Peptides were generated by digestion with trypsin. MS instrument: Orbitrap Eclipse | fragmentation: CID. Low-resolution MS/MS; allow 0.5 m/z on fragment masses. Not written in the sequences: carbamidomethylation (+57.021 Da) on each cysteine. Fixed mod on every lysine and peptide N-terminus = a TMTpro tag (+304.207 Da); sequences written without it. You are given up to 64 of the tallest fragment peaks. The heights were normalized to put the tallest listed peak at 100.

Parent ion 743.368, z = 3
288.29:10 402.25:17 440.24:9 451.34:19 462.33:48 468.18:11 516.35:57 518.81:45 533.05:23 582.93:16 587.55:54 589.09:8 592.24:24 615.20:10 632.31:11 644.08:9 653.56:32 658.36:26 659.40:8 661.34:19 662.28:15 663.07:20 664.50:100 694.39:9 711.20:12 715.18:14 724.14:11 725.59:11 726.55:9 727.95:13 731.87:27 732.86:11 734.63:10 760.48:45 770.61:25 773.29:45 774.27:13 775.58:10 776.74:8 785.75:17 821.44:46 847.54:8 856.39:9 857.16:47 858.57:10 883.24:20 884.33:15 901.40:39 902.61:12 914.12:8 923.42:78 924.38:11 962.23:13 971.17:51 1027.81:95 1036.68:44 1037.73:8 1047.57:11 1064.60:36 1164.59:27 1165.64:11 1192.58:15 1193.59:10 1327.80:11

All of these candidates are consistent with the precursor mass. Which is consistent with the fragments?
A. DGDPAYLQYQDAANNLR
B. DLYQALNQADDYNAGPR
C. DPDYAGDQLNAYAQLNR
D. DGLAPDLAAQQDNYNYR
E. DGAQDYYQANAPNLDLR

Chosen: A (DGDPAYLQYQDAANNLR).

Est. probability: 99%
Fragment assignments:
288.29 → y2
402.25 → y3
451.34 → y8^2
462.33 → b6^2
516.35 → y4
533.05 → y9^2
582.93 → b8^2
587.55 → y5
592.24 → b3
653.56 → y11^2
658.36 → y6
659.40 → y6 iso1
661.34 → a4
664.50 → b9^2
760.48 → b5
770.61 → y13^2
773.29 → y7
774.27 → y7 iso1
785.75 → b11^2
821.44 → b12^2
857.16 → b13^2
901.40 → y8
914.12 → b14^2
923.42 → b6
924.38 → b6 iso1
971.17 → b15^2
1027.81 → b16^2
1036.68 → b7
1037.73 → b7 iso1
1064.60 → y9
1164.59 → b8
1165.64 → b8 iso1
1192.58 → y10
1193.59 → y10 iso1
1327.80 → b9